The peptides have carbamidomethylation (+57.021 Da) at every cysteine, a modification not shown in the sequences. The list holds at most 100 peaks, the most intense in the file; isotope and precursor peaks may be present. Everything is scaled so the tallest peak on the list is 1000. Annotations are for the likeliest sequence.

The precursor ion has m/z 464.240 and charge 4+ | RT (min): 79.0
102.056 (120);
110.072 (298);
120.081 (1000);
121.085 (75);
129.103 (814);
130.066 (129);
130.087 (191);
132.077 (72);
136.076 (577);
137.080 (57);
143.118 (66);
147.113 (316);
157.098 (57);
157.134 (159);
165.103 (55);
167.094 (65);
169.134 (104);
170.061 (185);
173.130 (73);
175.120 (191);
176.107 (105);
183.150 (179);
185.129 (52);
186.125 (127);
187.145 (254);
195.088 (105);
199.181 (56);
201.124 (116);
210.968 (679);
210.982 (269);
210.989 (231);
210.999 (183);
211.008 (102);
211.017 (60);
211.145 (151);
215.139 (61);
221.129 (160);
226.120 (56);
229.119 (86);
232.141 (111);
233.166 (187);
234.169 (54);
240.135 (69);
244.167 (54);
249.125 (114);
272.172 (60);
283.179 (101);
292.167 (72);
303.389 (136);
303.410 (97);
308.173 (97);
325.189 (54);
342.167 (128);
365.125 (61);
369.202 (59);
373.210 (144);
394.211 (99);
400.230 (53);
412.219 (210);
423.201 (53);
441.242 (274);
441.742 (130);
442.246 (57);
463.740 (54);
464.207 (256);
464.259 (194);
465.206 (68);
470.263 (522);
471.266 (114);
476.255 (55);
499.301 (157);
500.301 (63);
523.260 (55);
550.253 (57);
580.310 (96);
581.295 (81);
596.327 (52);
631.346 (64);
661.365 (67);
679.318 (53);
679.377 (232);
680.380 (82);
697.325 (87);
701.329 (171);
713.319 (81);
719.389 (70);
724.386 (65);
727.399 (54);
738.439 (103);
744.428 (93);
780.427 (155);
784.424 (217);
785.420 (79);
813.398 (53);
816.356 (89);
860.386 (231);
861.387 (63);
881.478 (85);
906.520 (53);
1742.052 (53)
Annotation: 120.081 Imm-F, 129.103 y1-H2O+, 136.076 Imm-Y, 470.263 y4+, 147.113 y1+, 441.242 y8++, 860.386 b6+, 784.424 y7+, 412.219 internal PGKE, 130.087 y1-NH3+, 373.210 y3+, 441.742 y8++ 13C, 102.056 Imm-E, 471.266 y4+ 13C, 283.179 internal PGK, 881.478 y8+, 581.295 y5-H2O+, 713.319 b5+, 121.085 Imm-F 13C, 292.167 b2+, 861.387 b6+ 13C, 550.253 internal KEYE, 137.080 Imm-Y 13C, 442.246 y8++ 13C2, 727.399 y6+
Best candidate: YKEYEFIPGKEPPEK, probability 99%
Chemical formula: C88H128N18O26 | Calculated mass: 1852.9247 Da | Explained intensity: 40% | Bond coverage: 9 of 14 | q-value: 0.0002 | Protein match: LD39232p2 (Dmel\CG43346, M9NEW0) | Order not fixed by the main ion series: Y1-K2, E3-E5, K10-E11, P13-E14

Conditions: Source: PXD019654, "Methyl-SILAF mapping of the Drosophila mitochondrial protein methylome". The biological material was derived from Drosophila melanogaster. Digestion enzyme: trypsin. Fragmentation was done with HCD.